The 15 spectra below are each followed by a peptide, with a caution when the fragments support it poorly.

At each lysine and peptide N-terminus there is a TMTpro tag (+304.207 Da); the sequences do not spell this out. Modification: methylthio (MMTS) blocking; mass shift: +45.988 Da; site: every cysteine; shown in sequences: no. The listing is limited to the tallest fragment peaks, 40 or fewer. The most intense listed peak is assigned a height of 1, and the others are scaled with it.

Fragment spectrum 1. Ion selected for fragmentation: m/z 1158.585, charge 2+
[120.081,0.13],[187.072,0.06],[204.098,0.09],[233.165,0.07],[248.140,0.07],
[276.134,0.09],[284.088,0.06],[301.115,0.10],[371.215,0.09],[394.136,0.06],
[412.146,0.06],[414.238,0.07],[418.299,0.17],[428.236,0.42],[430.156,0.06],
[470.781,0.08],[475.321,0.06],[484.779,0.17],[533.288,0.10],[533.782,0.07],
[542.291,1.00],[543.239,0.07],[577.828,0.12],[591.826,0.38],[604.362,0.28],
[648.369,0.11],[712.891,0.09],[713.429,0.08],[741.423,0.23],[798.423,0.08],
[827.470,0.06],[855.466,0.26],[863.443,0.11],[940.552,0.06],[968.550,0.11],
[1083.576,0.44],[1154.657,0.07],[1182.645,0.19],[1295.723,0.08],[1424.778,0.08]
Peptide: LGEHNIDVLEGNEQFINA
Estimated confidence: 99%
Fragment annotation:
y2+	204.098
b1+	418.299
b2+	475.321
b3+	604.362
b4+	741.423
b5+	855.466
b6+	968.550
b7+	1083.576
b8+	1182.645
b9+	1295.723
b9++	648.369
b10+	1424.778
b10++	712.891
b12++	798.423
y2-NH3+	187.072
a4+	713.429
a5+	827.470
a6+	940.552
a8+	1154.657
internal QF-CO	248.140
internal QF	276.134
internal EGN	301.115
internal EGNE	430.156
immonium F	120.081

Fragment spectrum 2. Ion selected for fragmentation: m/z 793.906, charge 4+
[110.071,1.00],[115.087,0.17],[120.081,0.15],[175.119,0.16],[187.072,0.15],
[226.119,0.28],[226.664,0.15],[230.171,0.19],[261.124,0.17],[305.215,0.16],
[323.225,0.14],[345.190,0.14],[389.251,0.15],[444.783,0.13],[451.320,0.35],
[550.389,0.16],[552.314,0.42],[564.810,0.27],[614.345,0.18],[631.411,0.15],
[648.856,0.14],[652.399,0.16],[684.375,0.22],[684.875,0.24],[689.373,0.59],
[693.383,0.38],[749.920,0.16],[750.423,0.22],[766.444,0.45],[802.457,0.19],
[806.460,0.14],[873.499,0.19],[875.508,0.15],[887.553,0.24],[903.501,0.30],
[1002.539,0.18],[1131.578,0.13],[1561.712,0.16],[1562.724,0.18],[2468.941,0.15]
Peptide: TFVNHPQVSALLGEEDEEALHYLTR
Estimated confidence: 99%
Fragment annotation:
y1+	175.119
y3+	389.251
y4+	552.314
y5+	689.373
y5++	345.190
y6+	802.457
y7+	873.499
y8+	1002.539
y9+	1131.578
y13+	1561.712
b3+	652.399
b4+	766.444
b5+	903.501
b7++	564.810
b8++	614.345
b10++	693.383
b11++	749.920
b12++	806.460
b9-H2O++	648.856
b10-H2O++	684.375
a5+	875.508
internal GE	187.072
internal PQ	226.119
immonium H	110.071
immonium F	120.081
cleaved tag	305.215
b10-H2O++ iso1	684.875
b11++ iso1	750.423
y13+ iso1	1562.724

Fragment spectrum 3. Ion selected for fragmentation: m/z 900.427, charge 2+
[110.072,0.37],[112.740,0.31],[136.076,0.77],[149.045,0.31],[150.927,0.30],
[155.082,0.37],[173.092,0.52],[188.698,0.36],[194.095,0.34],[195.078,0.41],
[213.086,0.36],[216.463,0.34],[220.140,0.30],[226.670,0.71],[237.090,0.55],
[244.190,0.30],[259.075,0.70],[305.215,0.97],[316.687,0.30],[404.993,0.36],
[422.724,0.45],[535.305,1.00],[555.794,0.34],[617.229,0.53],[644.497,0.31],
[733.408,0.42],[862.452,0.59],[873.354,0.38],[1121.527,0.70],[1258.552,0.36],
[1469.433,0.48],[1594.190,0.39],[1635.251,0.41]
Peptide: TEPTEDSGISLEM(ox)A
Estimated confidence: 75%
Other contenders: none of these (25%)
Fragment annotation:
y2+	237.090
b2+	535.305
b4+	733.408
b5+	862.452
b8+	1121.527
y2-CH4SO+	173.092
cleaved tag	305.215

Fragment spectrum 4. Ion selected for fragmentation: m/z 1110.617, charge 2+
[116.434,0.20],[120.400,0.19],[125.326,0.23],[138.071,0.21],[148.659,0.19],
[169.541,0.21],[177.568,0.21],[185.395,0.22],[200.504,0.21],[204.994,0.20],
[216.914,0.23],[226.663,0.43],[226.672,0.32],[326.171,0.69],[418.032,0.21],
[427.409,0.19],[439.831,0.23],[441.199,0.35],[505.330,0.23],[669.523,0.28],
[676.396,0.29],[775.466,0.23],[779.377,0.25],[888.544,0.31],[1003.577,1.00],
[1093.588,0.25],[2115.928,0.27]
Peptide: SLGNVIDPLDVIYGISLQ
Estimated confidence: 85%
Other contenders: none of these (15%)
Fragment annotation:
b2+	505.330
b4+	676.396
b5+	775.466
b6+	888.544
b7+	1003.577
internal IDP	326.171
internal DPLD	441.199

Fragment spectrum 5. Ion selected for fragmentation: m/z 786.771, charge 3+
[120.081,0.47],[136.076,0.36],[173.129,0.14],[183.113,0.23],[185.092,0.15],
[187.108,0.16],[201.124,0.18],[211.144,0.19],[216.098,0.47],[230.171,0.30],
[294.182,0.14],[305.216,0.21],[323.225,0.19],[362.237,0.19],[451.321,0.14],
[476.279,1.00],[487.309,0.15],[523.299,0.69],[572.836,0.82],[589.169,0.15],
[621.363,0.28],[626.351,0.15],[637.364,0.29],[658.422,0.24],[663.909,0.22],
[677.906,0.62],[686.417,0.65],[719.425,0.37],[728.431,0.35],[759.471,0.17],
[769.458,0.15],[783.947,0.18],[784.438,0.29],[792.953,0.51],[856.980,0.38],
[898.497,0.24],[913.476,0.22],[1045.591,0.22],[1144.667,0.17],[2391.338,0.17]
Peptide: VALRGEDVPLTEQTVSQVL
Estimated confidence: 85%
Other contenders: none of these (15%)
Fragment annotation:
b7+	1045.591
b7++	523.299
b8+	1144.667
b8++	572.836
b9++	621.363
b10++	677.906
b11++	728.431
b12++	792.953
b13++	856.980
b11-H2O++	719.425
b12-H2O++	783.947
b12-NH3++	784.438
b14-H2O++	898.497
internal TV-CO	173.129
internal TV-H2O	183.113
internal VS	187.108
internal TV	201.124
internal PL	211.144
internal SQ	216.098
cleaved tag	305.216

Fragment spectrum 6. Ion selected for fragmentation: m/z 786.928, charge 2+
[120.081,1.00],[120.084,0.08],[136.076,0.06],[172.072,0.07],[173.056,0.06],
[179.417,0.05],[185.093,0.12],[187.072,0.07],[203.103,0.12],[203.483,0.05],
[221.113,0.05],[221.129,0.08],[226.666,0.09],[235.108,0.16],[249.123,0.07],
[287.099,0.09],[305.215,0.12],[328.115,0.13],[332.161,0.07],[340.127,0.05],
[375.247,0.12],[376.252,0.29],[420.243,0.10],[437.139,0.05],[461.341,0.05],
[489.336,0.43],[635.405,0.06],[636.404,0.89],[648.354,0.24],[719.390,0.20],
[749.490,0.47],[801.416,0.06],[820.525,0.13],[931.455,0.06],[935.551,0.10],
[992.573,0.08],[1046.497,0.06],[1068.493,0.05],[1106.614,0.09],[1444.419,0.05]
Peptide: AIFLADGNVFTT
Estimated confidence: 99%
Fragment annotation:
y2+	221.113
b1+	376.252
b2+	489.336
b3+	636.404
b4+	749.490
b5+	820.525
b6+	935.551
b7+	992.573
b8+	1106.614
y2-H2O+	203.103
a2+	461.341
internal GN	172.072
internal DG	173.056
internal AD	187.072
internal FT-CO	221.129
internal FT	249.123
internal DGN	287.099
immonium F	120.081
cleaved tag	305.215

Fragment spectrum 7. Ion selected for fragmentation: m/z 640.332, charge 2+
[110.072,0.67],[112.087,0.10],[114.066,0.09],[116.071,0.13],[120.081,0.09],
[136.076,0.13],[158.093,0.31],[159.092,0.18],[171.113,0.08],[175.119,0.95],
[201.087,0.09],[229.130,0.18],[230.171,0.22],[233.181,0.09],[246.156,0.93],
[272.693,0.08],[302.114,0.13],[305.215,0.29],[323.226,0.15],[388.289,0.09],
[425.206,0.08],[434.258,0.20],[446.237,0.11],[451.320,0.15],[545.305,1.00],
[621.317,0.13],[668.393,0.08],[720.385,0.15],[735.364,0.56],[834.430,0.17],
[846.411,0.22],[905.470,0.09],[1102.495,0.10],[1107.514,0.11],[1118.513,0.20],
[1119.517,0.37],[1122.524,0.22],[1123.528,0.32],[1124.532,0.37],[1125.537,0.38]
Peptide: EWDVAEAR
Estimated confidence: 99%
Fragment annotation:
y1+	175.119
y2+	246.156
y4+	446.237
y5+	545.305
y7+	846.411
b1+	434.258
b3+	735.364
b4+	834.430
b5+	905.470
y1-NH3+	158.093
y2-NH3+	229.130
internal VA	171.113
internal AE	201.087
internal WD	302.114
immonium R-NH3	112.087
immonium W	159.092
cleaved tag	305.215

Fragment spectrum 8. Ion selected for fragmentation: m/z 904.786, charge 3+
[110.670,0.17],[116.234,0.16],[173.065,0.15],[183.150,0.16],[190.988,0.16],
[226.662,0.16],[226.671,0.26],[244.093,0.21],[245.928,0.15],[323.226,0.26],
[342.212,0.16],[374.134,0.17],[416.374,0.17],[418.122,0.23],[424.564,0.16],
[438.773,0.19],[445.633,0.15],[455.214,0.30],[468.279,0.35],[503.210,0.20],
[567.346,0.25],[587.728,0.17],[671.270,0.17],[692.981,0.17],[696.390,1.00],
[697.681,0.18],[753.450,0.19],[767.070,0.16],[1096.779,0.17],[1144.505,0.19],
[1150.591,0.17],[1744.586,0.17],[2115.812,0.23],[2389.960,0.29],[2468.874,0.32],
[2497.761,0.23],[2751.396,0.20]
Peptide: YVEPIEDVPCGNIVGLVGVDQF
Estimated confidence: 60%
Other contenders: none of these (40%)
Fragment annotation:
b1+	468.279
b2+	567.346
b3+	696.390
b7+	1150.591
internal PCGN	418.122
internal PIED	455.214

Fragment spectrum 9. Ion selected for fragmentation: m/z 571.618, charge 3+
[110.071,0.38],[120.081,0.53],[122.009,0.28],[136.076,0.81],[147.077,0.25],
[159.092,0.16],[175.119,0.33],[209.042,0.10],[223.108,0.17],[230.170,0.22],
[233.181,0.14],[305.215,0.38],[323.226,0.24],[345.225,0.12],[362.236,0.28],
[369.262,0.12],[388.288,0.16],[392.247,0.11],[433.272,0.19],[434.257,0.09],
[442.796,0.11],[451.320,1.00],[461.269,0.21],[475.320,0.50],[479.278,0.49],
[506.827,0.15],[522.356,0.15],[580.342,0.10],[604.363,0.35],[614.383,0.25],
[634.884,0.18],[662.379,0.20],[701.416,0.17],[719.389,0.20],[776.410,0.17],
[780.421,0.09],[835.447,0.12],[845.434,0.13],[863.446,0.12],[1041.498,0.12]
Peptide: GLEDGSCSYK
Estimated confidence: 99%
Fragment annotation:
y1+	451.320
y2+	614.383
y3+	701.416
b1+	362.236
b2+	475.320
b3+	604.363
b4+	719.389
b5+	776.410
b6+	863.446
b6-H2O+	845.434
a6+	835.447
immonium Y	136.076
cleaved tag	305.215

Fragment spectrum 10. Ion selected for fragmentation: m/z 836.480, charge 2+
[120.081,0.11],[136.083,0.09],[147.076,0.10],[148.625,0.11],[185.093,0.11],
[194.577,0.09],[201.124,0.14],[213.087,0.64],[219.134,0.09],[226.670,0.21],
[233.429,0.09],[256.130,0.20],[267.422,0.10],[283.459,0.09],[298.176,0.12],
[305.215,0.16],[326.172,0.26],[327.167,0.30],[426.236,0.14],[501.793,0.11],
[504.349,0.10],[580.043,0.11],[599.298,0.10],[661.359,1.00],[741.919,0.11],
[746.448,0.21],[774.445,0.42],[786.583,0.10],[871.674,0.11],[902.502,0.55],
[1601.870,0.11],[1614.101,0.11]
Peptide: GNAGGIQPDLLISL
Estimated confidence: 75%
Other contenders: none of these (25%)
Fragment annotation:
y2+	219.134
b5+	661.359
b6+	774.445
b7+	902.502
y2-H2O+	201.124
a6+	746.448
internal PDL	326.172
cleaved tag	305.215

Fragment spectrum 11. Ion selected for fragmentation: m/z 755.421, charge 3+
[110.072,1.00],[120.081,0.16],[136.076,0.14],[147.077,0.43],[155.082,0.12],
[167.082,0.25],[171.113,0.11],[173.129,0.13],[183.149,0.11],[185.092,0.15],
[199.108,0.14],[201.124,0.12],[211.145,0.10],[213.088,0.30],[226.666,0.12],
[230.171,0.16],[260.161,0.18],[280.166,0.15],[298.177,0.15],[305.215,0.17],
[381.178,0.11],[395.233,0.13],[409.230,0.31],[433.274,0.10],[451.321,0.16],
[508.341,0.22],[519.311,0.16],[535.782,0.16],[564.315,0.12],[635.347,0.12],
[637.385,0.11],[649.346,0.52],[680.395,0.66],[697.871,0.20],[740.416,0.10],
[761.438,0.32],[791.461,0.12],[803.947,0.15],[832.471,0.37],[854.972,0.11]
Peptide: GGGPPREDVGAPLVTPSLLQ
Estimated confidence: 85%
Other contenders: none of these (15%)
Fragment annotation:
y1+	147.077
y2+	260.161
b8++	535.782
b11++	649.346
b12++	697.871
b14++	803.947
y7-NH3+	740.416
internal VTP-H2O	280.166
internal VTP	298.177
cleaved tag	305.215

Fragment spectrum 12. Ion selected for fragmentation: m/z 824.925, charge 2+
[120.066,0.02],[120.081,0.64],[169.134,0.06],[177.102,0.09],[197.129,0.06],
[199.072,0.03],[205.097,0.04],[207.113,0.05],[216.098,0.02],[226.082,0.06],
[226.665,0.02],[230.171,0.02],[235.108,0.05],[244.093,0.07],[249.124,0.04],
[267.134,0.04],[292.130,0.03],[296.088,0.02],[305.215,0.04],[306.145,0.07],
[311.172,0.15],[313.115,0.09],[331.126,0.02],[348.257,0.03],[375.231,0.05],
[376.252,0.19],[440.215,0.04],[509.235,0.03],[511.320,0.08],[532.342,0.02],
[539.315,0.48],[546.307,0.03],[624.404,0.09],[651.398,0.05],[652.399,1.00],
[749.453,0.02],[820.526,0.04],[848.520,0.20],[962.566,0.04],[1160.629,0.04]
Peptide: AYLPVNESFGFT
Estimated confidence: 99%
Fragment annotation:
y1+	120.066
y2+	267.134
b1+	376.252
b2+	539.315
b3+	652.399
b4+	749.453
b5+	848.520
b6+	962.566
y2-H2O+	249.124
y3-H2O+	306.145
b8-H2O+	1160.629
a1+	348.257
a2+	511.320
a3+	624.404
a5+	820.526
internal PV-CO	169.134
internal FG-CO	177.102
internal PV	197.129
internal FG	205.097
internal SF-CO	207.113
internal NE-CO	216.098
internal NE-H2O	226.082
internal SF	235.108
internal NE	244.093
internal SFG	292.130
internal PVN	311.172
internal NES-H2O	313.115
internal NES	331.126
internal PVNE	440.215
immonium F	120.081
cleaved tag	305.215

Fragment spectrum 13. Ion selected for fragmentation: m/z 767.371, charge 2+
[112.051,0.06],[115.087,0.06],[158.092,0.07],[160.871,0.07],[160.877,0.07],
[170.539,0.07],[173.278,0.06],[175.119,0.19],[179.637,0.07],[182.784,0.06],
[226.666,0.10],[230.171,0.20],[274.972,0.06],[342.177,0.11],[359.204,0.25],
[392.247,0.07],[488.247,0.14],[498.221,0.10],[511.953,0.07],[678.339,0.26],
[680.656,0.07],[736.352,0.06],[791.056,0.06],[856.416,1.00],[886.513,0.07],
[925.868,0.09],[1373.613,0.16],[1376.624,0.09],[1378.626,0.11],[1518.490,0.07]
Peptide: SGNDPAAEEPSR
Estimated confidence: 90%
Fragment annotation:
y1+	175.119
y3+	359.204
y4+	488.247
y8+	856.416
b1+	392.247
b4+	678.339
y1-NH3+	158.092
y3-NH3+	342.177
internal PAAEE	498.221

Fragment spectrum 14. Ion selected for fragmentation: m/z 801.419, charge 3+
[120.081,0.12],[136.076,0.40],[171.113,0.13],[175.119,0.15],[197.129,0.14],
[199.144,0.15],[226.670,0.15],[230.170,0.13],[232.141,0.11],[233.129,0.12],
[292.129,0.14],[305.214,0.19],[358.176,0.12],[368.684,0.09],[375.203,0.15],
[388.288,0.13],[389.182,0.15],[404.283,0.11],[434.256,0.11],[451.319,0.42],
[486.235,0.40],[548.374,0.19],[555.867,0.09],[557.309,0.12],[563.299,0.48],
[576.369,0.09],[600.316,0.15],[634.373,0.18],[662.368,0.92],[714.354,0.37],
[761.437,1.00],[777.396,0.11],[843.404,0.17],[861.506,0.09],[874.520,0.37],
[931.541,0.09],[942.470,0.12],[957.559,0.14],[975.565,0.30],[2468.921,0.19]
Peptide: EEVVITPPYQVENCK
Estimated confidence: 99%
Fragment annotation:
y1+	451.319
y2+	600.316
y3+	714.354
y4+	843.404
y5+	942.470
b1+	434.256
b2+	563.299
b3+	662.368
b4+	761.437
b5+	874.520
b6+	975.565
b6-H2O+	957.559
a3+	634.373
internal VV	199.144
internal YQ	292.129
internal PPY	358.176
internal PYQ	389.182
internal PPYQ	486.235
immonium Y	136.076
cleaved tag	305.214

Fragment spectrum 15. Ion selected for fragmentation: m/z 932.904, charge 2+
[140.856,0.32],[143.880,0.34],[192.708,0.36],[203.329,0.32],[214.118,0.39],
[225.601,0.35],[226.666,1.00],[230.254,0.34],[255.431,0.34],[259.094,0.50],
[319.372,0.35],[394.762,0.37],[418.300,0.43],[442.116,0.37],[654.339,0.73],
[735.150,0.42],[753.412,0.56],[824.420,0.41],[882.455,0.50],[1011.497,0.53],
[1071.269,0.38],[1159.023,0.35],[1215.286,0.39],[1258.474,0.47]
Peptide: YGEVEEMNVCDNL
Estimated confidence: 70%
Other contenders: none of these (30%)
Fragment annotation:
b3+	654.339
b4+	753.412
b5+	882.455
b6+	1011.497

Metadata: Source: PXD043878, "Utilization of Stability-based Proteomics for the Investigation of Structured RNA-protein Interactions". The biological source of the sample is Homo sapiens. Recorded for this sample: strain: LNCaP; material: nuclear lysate. Proteins were proteolysed with trypsin. Instrument: Orbitrap Exploris 480 (fragmentation by HCD).